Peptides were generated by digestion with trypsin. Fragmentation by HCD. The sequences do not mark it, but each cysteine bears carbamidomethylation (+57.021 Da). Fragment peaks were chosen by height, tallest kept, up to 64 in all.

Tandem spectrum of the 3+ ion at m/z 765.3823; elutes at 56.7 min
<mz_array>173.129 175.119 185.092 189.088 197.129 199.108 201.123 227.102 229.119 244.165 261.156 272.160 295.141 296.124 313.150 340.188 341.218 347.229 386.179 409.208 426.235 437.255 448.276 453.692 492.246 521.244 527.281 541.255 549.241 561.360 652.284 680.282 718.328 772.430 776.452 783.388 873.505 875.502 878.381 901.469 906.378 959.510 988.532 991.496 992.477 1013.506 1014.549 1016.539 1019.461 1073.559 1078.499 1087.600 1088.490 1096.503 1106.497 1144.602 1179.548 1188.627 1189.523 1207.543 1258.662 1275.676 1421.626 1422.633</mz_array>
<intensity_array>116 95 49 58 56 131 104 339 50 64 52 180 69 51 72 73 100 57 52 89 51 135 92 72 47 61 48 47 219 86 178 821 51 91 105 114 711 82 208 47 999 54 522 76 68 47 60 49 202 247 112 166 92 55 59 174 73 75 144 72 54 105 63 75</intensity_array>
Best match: RDNYMPEISTVDPSQLTSIK
Probability: 99%
Mods: none; Elemental formula: C98H160N26O35S; Precursor error: -0.4 ppm; Intensity explained: 76%; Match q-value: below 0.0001; Order not shown by the fragments: R1-N3, P6-E7, S14-Q15, S18-K20
Labelled peaks:
m/z 906.38: b7
m/z 680.28: b5
m/z 873.51: y8
m/z 988.53: y9
m/z 227.10: PE internal
m/z 549.24: b4
m/z 878.38: a7
m/z 1019.46: b8
m/z 652.28: a5
m/z 1087.60: y10
m/z 1189.52: b10-H2O
m/z 437.26: y8^2
m/z 199.11: PE-CO internal
m/z 173.13: IS-CO internal
m/z 1078.50: a9
m/z 1275.68: y12
m/z 776.45: y7
m/z 201.12: IS internal
m/z 448.28: y4
m/z 1088.49: b9-H2O
m/z 561.36: y5
m/z 1422.63: b12 M+1
m/z 1179.55: a10
m/z 340.19: PEI internal
m/z 1207.54: b10
m/z 313.15: PSQ internal
m/z 453.69: b7^2
m/z 295.14: PSQ-H2O internal
m/z 1421.63: b12
m/z 521.24: a4
m/z 1106.50: b9
m/z 189.09: ST internal
m/z 347.23: y3
m/z 1258.66: y12-NH3
m/z 386.18: b3
m/z 426.24: PSQL internal
m/z 185.09: PS internal
m/z 527.28: PSQLT internal